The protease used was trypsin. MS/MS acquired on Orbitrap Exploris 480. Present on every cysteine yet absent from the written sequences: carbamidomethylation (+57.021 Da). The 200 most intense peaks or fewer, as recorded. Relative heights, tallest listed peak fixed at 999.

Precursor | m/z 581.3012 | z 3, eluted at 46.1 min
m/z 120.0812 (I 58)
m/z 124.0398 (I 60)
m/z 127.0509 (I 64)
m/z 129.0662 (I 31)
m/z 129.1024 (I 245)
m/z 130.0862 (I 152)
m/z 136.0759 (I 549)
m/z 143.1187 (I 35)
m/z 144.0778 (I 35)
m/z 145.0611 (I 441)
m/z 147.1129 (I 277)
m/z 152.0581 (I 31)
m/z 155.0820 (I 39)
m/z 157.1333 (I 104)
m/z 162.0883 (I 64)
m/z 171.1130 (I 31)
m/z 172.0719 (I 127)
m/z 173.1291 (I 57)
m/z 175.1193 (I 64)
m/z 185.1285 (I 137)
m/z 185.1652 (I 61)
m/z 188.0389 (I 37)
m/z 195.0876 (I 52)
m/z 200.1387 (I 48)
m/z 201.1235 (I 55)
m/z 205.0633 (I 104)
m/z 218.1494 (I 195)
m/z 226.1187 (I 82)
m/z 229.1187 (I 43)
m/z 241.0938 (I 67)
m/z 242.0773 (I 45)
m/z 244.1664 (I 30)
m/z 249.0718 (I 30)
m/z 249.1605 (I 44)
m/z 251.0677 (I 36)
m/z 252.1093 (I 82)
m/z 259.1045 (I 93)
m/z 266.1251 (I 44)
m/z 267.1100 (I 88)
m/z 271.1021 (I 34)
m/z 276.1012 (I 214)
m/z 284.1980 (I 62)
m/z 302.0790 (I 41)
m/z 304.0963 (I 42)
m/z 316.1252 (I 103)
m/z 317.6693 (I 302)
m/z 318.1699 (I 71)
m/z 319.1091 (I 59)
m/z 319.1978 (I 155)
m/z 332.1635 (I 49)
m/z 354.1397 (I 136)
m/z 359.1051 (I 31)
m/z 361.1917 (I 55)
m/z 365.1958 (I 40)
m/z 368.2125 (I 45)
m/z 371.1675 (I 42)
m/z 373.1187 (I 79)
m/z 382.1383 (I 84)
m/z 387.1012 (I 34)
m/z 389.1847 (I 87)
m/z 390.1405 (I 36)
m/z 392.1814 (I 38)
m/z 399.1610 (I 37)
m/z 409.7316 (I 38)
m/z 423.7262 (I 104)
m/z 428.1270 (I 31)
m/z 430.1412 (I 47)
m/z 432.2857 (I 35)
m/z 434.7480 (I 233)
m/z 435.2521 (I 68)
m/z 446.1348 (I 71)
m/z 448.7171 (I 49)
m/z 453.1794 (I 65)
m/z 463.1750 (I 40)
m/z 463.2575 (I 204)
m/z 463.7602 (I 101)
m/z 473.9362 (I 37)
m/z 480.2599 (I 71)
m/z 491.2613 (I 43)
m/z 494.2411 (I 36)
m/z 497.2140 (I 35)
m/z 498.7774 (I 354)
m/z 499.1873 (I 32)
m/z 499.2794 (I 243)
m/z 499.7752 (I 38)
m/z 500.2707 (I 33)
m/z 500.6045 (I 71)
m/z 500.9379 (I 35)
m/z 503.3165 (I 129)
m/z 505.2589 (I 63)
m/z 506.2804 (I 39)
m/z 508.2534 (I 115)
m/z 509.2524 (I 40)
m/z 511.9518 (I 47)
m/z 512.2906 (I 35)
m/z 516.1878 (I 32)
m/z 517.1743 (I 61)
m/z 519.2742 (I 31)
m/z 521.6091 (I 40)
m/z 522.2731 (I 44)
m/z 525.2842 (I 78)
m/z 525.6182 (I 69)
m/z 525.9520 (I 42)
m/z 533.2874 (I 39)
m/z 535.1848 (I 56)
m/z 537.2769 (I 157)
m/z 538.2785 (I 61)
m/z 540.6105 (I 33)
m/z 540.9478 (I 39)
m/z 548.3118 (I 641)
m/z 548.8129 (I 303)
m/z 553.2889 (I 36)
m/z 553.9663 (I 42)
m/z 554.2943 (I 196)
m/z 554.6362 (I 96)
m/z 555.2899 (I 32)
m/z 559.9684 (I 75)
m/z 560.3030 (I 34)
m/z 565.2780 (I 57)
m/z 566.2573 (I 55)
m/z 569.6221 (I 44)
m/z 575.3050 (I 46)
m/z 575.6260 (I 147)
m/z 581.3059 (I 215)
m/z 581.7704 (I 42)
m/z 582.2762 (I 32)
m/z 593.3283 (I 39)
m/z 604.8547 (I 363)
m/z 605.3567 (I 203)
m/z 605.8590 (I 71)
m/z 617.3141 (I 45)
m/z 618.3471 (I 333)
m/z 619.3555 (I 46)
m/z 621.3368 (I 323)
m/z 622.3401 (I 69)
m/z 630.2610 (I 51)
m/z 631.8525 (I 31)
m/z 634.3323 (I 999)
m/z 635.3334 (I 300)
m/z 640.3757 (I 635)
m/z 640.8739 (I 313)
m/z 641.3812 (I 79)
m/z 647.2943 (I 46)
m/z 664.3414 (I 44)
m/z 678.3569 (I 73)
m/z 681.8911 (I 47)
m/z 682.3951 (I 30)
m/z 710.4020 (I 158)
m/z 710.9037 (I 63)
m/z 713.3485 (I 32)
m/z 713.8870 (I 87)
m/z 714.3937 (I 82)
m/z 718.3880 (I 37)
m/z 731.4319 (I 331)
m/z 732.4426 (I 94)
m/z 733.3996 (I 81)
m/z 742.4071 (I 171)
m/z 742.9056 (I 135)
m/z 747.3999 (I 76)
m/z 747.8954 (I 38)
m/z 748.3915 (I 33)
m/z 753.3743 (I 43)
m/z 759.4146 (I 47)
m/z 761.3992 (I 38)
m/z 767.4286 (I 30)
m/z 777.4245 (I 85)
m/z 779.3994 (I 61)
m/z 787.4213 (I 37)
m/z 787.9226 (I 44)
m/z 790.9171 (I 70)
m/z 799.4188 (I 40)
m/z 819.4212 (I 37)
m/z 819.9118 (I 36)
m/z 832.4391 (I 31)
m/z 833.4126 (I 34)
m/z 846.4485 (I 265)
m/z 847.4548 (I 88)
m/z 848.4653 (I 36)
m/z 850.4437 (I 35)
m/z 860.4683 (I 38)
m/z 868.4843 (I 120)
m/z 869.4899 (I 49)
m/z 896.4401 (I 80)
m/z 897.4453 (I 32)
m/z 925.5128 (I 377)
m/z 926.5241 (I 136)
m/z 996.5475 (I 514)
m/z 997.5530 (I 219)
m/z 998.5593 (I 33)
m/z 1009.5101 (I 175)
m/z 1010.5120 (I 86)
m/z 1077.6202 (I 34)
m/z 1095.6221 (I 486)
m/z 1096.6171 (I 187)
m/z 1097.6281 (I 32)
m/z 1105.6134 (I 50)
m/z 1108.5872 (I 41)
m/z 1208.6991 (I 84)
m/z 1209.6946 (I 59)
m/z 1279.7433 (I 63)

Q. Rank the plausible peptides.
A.
  SGNGM(+15.99)AIVAGHIDALTAK: almost certain, 99%

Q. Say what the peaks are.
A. 147.1129 y1+ +K, 218.1494 y2+ +A, 319.1978 y3+ +T, 432.2857 y4+ +L, 503.3165 y5+ +A, 618.3471 y6+ +D, 731.4319 y7+ +I, 868.4843 y8+ +H, 434.7480 y8++, 925.5128 y9+ +G, 463.2575 y9++, 996.5475 y10+ +A, 498.7774 y10++, 1095.6221 y11+ +V, 548.3118 y11++, 1208.6991 y12+ +I, 604.8547 y12++, 1279.7433 y13+ +A, 640.3757 y13++, 713.8870 y14++ +M(+15.99), 742.4071 y15++ +G, 799.4188 y16++ +N, 533.2874 y16+++, 145.0611 b2+ +SG, 259.1045 b3+ +N, 316.1252 b4+ +G, 129.1024 y1-H2O+, 130.0862 y1-NH3+, 200.1387 y2-H2O+, 201.1235 y2-NH3+, 1077.6202 y11-H2O+, 631.8525 y13-NH3++, 681.8911 y14-CH4SO++, 710.4020 y15-CH4SO++, 733.3996 y15-H2O++, 767.4286 y16-CH4SO++, 790.9171 y16-NH3++, 819.4212 y17-NH3++, 127.0509 b2-H2O+, 241.0938 b3-H2O+, 242.0773 b3-NH3+, 399.1610 b5-CH4SO+, 446.1348 b5-NH3+, 516.1878 b6-H2O+, 517.1743 b6-NH3+, 630.2610 b7-NH3+, 559.9684 precursor-CH4SO+++, 575.3050 precursor-H2O+++, 575.6260 precursor-NH3+++, 581.3059 precursor+++, 129.0662 int AG, 143.1187 int VA-CO, 144.0778 int GN-CO, 157.1333 int AI-CO, 171.1130 int VA, 172.0719 int GN, 185.1285 int AI, 195.0876 int GH, 205.0633 int GM(+15.99), 229.1187 int ID, 266.1251 int AGH, 276.1012 int GM(+15.99)A, 284.1980 int AIV, 319.1091 int NGM(+15.99), 332.1635 int M(+15.99)AI, 365.1958 int VAGH, 389.1847 int GM(+15.99)AI, 435.2521 y8++ iso1, 463.7602 y9++ iso1, 499.2794 y10++ iso1, 548.8129 y11++ iso1, 560.3030 precursor-CH4SO+++ iso1, 605.3567 y12++ iso1, 605.8590 y12++ iso2, 619.3555 y6+ iso1, 640.8739 y13++ iso1, 641.3812 y13++ iso2, 682.3951 y14-CH4SO++ iso1, 710.9037 y15-CH4SO++ iso1, 714.3937 y14++ iso1, 742.9056 y15++ iso1, 869.4899 y8+ iso1, 926.5241 y9+ iso1, 997.5530 y10+ iso1, 998.5593 y10+ iso2, 1096.6171 y11+ iso1, 1097.6281 y11+ iso2, 1209.6946 y12+ iso1